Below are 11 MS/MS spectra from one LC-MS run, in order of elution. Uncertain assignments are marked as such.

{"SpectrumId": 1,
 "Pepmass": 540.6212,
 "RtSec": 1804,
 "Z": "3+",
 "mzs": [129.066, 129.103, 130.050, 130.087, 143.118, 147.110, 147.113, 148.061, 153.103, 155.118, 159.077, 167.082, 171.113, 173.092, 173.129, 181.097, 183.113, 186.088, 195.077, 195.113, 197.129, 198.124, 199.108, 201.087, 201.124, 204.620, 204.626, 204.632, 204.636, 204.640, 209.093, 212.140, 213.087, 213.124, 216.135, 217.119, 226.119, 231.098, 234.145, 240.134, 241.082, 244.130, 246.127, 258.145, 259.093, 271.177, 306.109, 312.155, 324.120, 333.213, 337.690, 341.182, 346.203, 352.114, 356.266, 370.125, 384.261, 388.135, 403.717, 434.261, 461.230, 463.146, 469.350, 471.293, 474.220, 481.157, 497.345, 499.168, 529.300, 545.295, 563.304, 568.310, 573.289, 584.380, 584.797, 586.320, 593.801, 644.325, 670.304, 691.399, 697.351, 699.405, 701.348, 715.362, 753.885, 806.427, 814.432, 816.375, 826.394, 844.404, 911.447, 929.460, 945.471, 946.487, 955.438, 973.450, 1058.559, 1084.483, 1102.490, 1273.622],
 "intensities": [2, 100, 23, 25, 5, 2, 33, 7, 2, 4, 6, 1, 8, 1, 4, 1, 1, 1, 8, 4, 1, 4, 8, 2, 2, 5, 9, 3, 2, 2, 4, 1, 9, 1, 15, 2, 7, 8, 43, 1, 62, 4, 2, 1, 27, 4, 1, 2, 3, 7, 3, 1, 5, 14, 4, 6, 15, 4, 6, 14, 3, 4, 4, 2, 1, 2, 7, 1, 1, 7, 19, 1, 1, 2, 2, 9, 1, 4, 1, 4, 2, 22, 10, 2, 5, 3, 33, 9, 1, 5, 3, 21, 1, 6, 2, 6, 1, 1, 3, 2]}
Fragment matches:
147.11 → y_1
234.15 → y_2
333.21 → y_3
434.26 → y_4
563.30 → y_5
691.40 → y_6
346.20 → y_6(2+)
806.43 → y_7
403.72 → y_7(2+)
461.23 → y_8(2+)
753.89 → y_14(2+)
171.11 → b_2
699.41 → b_7
814.43 → b_8
929.46 → b_9
593.80 → b_11(2+)
644.33 → b_12(2+)
129.10 → y_1-18
130.09 → y_1-17
216.14 → y_2-18
217.12 → y_2-17
545.30 → y_5-18
337.69 → y_6-17(2+)
153.10 → b_2-18
911.45 → b_9-18
584.80 → b_11-18(2+)
143.12 → a_2
474.22 → DKET internal
Best hit: LGGKLSE(me)DDKETVSK
Confidence in the match: 0.60
Other contenders: LGGK(me)LSEDDKETVSK - 0.25

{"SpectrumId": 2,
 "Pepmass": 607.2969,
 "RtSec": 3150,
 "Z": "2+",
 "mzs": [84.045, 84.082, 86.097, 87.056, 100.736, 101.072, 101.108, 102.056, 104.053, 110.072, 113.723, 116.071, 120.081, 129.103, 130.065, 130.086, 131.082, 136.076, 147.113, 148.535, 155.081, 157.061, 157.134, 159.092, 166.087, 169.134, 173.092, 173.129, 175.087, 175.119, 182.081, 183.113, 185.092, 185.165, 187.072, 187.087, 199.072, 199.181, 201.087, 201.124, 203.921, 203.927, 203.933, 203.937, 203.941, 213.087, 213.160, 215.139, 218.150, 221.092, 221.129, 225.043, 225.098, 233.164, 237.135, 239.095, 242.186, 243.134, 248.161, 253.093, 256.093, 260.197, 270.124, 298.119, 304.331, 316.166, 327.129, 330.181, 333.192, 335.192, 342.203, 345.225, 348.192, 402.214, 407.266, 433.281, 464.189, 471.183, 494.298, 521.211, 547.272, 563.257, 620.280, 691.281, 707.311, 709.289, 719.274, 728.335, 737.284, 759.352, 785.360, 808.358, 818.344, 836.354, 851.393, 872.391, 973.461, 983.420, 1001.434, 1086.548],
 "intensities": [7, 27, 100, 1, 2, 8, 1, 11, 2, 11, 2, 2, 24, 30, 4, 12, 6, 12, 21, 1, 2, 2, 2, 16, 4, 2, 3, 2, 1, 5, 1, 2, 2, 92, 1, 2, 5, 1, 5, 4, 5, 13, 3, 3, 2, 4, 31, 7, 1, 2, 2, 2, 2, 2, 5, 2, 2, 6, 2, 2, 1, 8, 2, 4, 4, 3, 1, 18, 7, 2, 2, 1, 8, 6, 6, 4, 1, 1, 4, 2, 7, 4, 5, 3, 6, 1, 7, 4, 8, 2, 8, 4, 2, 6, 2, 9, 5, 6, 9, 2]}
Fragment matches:
166.09 → y_1
402.21 → y_3
728.34 → y_6
785.36 → y_7
872.39 → y_8
1001.43 → y_9
213.16 → b_2
342.20 → b_3
983.42 → y_9-18
185.17 → a_2
155.08 → GP internal
215.14 → IE-28 internal
225.10 → DH-28 internal
237.14 → HV internal
243.13 → IE internal
253.09 → DH internal
327.13 → PND internal
464.19 → PNDH internal
563.26 → PNDHV internal
84.05 → imm E-18
86.10 → imm L/I
87.06 → imm N
102.06 → imm E
110.07 → imm H
120.08 → imm F
Best hit: VIESGPNDHVF
Confidence in the match: 0.80
Other contenders: none

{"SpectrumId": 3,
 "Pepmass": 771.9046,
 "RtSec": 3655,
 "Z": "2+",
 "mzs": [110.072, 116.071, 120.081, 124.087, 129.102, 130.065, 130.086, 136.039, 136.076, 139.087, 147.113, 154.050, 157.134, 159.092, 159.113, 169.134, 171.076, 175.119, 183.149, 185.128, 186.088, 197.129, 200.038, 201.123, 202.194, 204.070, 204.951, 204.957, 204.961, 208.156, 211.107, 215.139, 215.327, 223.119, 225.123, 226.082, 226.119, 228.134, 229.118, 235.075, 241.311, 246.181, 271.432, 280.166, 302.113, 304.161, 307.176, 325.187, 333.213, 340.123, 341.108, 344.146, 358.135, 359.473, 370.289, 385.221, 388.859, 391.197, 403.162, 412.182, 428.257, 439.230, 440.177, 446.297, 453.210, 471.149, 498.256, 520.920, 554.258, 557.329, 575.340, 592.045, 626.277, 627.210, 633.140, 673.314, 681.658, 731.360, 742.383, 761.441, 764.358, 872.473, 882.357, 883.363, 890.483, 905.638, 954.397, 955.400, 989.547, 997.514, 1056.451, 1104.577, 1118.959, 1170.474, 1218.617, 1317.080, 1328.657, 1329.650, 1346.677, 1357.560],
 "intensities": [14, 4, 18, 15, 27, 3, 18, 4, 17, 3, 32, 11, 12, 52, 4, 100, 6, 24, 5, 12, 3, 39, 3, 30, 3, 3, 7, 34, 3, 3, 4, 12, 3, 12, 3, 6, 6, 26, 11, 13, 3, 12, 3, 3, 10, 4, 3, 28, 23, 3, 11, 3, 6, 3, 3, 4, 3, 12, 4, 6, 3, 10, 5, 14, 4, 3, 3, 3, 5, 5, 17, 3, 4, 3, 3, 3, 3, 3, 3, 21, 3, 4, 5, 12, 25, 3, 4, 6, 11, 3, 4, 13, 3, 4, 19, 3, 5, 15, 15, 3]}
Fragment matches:
147.11 → y_1
246.18 → y_2
333.21 → y_3
446.30 → y_4
575.34 → y_5
761.44 → y_7
890.48 → y_8
989.55 → y_9
1104.58 → y_10
1218.62 → y_11
1346.68 → y_12
197.13 → b_2
325.19 → b_3
439.23 → b_4
554.26 → b_5
129.10 → y_1-18
130.09 → y_1-17
557.33 → y_5-18
872.47 → y_8-18
1328.66 → y_12-18
1329.65 → y_12-17
307.18 → b_3-18
764.36 → b_7-18
169.13 → a_2
201.12 → LS internal
211.11 → VE-18 internal
228.13 → VQ internal
229.12 → VE internal
344.15 → DVE internal
358.14 → QND internal
Best hit: PVQNDVESVELSVK
Confidence in the match: 0.99
Other contenders: none
Calculated monoisotopic mass: 1541.7937 Da
Backbone bonds with an ion: 11 of 13
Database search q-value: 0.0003
Residues whose order the peaks leave open: P1-V2, S8-V9

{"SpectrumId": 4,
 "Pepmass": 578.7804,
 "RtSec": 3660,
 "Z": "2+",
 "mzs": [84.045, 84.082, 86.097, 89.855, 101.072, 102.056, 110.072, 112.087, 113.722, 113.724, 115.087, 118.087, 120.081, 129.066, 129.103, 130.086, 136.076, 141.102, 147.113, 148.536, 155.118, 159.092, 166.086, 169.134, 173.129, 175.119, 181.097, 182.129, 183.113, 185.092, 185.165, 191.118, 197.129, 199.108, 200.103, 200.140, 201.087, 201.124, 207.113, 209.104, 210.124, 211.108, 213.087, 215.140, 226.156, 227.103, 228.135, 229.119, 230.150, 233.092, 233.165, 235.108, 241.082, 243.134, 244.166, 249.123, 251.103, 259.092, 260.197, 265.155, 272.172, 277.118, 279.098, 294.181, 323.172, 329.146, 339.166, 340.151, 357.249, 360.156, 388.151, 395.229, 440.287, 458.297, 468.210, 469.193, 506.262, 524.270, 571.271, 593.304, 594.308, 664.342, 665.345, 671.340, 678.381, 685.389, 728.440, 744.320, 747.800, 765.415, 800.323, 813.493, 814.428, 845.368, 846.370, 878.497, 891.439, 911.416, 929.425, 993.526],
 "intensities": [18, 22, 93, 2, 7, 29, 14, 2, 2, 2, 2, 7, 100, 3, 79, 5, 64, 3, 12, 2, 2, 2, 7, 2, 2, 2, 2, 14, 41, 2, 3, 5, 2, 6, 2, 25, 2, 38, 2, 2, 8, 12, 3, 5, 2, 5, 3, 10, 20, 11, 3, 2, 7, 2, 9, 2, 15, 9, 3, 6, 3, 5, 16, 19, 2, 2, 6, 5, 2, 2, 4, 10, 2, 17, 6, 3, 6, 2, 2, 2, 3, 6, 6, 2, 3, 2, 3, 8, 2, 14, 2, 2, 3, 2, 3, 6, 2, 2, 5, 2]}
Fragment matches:
166.09 → y_1
294.18 → y_2
395.23 → y_3
524.27 → y_4
671.34 → y_5
929.43 → y_7
228.14 → b_2
506.26 → y_4-18
911.42 → y_7-18
210.12 → b_2-18
211.11 → b_2-17
339.17 → b_3-18
340.15 → b_3-17
468.21 → b_4-18
469.19 → b_4-17
744.32 → b_6-18
845.37 → b_7-18
101.07 → a_1
200.14 → a_2
84.05 → imm E-18
84.08 → imm K-17
102.06 → imm E
120.08 → imm F
Best hit: QVEEFETKF
Confidence in the match: 0.95
Other contenders: none
Calculated monoisotopic mass: 1155.5448 Da
Backbone bonds with an ion: 6 of 8
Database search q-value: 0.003
Cleavage: one end was not made by the enzyme
Residues whose order the peaks leave open: Q1-V2

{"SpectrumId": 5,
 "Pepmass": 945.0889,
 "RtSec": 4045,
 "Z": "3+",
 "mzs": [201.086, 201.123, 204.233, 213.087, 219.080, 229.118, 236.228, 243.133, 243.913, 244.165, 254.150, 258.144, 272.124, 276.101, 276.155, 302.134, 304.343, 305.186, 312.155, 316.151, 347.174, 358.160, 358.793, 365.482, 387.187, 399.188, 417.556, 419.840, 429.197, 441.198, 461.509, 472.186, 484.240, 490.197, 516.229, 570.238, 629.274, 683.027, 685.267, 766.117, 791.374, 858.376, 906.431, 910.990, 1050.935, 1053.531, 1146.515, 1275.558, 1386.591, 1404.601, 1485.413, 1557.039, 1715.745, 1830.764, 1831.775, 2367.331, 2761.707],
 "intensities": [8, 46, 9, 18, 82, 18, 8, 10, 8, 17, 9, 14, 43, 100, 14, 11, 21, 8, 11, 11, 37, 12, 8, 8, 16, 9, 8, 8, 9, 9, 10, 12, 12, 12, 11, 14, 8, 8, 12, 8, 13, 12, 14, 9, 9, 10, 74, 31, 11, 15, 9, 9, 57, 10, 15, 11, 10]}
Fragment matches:
276.16 → y_2
791.37 → y_6
1146.52 → y_9
1275.56 → y_10
1404.60 → y_11
1715.75 → y_14
858.38 → y_14(2+)
1830.76 → y_15
219.08 → b_2
276.10 → b_3
490.20 → b_5
258.14 → y_2-18
387.19 → y_3-18
516.23 → y_4-18
629.27 → y_10-18(2+)
1386.59 → y_11-18
472.19 → b_5-18
201.09 → EA internal
201.12 → TV internal
213.09 → DP internal
229.12 → DL internal
243.13 → LE internal
272.12 → GVD internal
302.13 → EAT internal
312.16 → VDP internal
316.15 → TVD internal
358.16 → DLE internal
429.20 → DLEA internal
441.20 → PDVE internal
484.24 → PEEK internal
570.24 → PDVEE internal
1831.78 → y_15 iso1
Best hit: SMGVDLEATVDPDVEEPEEKEEEEK
Confidence in the match: 0.90
Other contenders: none
Calculated monoisotopic mass: 2832.2383 Da
Backbone bonds with an ion: 10 of 24
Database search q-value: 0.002
Cleavage: one end was not made by the enzyme
Residues whose order the peaks leave open: S1-M2, V4-D5, L6-V10, P12-V14, P17-E19, K20-E23, E24-K25

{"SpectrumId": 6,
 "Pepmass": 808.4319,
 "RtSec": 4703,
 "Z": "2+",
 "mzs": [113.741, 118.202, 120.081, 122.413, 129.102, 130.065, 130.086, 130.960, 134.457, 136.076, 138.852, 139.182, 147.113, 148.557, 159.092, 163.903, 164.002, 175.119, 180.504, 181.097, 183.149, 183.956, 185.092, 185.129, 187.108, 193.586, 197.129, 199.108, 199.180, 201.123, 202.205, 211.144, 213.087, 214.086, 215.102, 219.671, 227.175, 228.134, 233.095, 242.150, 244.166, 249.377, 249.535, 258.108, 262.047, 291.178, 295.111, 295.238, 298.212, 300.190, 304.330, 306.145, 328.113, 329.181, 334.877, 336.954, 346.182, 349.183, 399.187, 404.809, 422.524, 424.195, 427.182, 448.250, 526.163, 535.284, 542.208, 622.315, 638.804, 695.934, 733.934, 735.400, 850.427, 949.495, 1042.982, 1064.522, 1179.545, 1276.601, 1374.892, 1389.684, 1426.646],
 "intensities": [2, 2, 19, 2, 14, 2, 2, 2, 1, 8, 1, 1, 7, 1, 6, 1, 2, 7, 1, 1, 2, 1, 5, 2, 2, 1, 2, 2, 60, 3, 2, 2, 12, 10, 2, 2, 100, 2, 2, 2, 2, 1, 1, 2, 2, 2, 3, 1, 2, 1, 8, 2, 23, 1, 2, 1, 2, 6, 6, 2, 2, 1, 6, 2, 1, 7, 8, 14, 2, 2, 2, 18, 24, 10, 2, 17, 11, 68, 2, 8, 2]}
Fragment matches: nothing assigned
Best hit: unassigned

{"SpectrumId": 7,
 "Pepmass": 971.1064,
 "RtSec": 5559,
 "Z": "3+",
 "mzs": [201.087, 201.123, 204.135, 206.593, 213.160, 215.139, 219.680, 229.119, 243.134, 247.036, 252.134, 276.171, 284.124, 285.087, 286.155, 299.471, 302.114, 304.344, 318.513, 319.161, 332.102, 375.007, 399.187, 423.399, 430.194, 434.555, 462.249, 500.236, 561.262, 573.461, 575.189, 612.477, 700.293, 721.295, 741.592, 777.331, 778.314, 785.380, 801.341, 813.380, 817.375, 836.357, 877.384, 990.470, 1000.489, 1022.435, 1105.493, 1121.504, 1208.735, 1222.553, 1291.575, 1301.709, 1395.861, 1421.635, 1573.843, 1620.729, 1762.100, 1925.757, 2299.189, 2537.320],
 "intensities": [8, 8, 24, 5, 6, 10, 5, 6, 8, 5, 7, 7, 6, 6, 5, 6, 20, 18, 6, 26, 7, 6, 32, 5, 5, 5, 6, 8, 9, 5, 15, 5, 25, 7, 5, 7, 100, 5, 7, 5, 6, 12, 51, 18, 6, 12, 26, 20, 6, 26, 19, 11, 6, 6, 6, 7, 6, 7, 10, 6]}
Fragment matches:
204.14 → y_2
319.16 → y_3
561.26 → y_5
721.30 → y_6
778.31 → y_7
877.38 → y_8
990.47 → y_9
1105.49 → y_10
1291.58 → y_11
276.17 → b_2
462.25 → b_3
836.36 → b_7
1022.44 → b_8
1121.50 → b_9
1222.55 → b_10
1620.73 → b_14
430.19 → y_4-17
201.09 → AE internal
201.12 → VT internal
213.16 → LV internal
229.12 → DL internal
286.16 → WV internal
302.11 → WD internal
332.10 → GC(cam)N internal
399.19 → PTAE internal
700.29 → PTAEWD internal
Best hit: FKWDSGDWVTPTAEWDLVGC(cam)NQN(deam)GK
Confidence in the match: 0.99
Other contenders: none
Calculated monoisotopic mass: 2910.2919 Da
Backbone bonds with an ion: 15 of 24
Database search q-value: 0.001
Residues whose order the peaks leave open: F1-K2, D4-D7, P11-E14, N21-Q22, G24-K25

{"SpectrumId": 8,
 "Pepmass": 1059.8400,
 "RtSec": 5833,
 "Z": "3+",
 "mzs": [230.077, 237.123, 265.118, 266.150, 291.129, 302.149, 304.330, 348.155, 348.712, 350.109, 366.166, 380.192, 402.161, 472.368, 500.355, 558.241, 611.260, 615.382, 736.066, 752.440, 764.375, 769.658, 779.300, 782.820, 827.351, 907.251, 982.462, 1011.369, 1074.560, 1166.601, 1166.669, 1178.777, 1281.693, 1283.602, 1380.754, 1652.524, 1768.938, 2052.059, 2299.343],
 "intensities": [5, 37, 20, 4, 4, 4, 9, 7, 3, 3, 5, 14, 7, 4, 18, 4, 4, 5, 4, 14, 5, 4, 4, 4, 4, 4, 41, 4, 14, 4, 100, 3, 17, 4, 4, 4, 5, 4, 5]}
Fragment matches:
500.36 → y_4
615.38 → y_5
752.44 → y_6
1166.67 → y_10
1281.69 → y_11
1380.75 → y_12
1768.94 → y_16
1074.56 → y_20(2+)
265.12 → b_2
366.17 → b_3
348.16 → b_3-18
779.30 → b_7-18
237.12 → a_2
230.08 → ND internal
266.15 → APP internal
302.15 → PGF internal
380.19 → PPAN internal
402.16 → TAND internal
Best hit: TYTANDMC(cam)APPANGPSFVDPGFIHDVLLR picked at isotope +2
Confidence in the match: 0.90
Other contenders: none
Calculated monoisotopic mass: 3174.4903 Da
Backbone bonds with an ion: 10 of 28
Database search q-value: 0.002
Residues whose order the peaks leave open: T1-Y2, A4-A9, P10-N13, G14-F17, P20-I23, V26-R29

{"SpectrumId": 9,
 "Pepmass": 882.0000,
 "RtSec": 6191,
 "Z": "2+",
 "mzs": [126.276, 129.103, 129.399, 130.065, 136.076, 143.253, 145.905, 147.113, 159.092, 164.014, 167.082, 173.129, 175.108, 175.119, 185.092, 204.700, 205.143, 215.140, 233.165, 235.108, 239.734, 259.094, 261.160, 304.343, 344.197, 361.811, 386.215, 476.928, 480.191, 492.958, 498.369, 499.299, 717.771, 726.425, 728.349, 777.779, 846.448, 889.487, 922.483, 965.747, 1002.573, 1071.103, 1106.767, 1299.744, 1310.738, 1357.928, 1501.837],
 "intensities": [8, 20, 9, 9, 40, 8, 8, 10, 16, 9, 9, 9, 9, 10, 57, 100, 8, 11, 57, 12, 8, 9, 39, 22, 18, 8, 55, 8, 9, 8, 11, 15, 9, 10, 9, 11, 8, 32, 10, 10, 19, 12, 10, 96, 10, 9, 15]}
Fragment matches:
175.12 → y_1
386.22 → y_3
499.30 → y_4
726.43 → y_6
889.49 → y_7
1002.57 → y_8
1299.74 → y_11
1501.84 → y_13
261.16 → b_2
344.20 → b_3-18
233.17 → a_2
167.08 → PS-18 internal
185.09 → PS internal
215.14 → LT internal
136.08 → imm Y
Best hit: FLTTPSILYNLLPNR picked at isotope +1
Confidence in the match: 0.99
Other contenders: none
Calculated monoisotopic mass: 1760.9825 Da
Backbone bonds with an ion: 8 of 14
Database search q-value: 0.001
Residues whose order the peaks leave open: F1-L2, P5-I7, N10-L11, P13-N14

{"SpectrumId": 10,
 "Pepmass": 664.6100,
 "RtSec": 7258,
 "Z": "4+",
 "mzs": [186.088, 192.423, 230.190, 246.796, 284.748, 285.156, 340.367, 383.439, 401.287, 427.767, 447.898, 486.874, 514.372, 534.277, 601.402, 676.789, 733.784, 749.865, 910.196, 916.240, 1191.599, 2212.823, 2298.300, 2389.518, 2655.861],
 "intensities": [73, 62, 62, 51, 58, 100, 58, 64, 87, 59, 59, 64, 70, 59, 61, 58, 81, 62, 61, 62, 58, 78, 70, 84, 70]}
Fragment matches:
401.29 → y_3
514.37 → y_4
601.40 → y_5
1191.60 → y_10
186.09 → b_2
285.16 → b_3
Best hit: NAVLFEAINQIIHMDSEQSLLIR picked at isotope +1
Confidence in the match: 0.85
Other contenders: none
Calculated monoisotopic mass: 2653.3898 Da
Backbone bonds with an ion: 6 of 22
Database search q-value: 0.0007
Residues whose order the peaks leave open: N1-A2, L4-H13, M14-Q18, L21-R23

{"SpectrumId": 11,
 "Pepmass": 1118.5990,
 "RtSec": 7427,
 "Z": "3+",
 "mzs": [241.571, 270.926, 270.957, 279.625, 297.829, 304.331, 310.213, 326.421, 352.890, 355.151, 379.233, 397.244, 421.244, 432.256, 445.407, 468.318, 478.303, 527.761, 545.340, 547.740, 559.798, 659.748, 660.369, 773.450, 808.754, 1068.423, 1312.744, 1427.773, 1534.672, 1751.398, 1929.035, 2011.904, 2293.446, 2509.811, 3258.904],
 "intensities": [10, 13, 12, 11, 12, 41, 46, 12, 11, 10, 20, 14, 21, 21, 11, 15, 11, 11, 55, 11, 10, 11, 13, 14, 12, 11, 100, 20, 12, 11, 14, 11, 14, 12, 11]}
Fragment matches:
432.26 → y_3
545.34 → y_4
660.37 → y_5
773.45 → y_6
1312.74 → y_11
1427.77 → y_12
421.24 → b_4-18
310.21 → IPV internal
397.24 → PVIS internal
Best hit: EIPVISVVAIMGTTEESAVDPLTEVLN(deam)IREK
Confidence in the match: 0.60
Other contenders: none

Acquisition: Protease used: trypsin. The measurements were made on Q Exactive.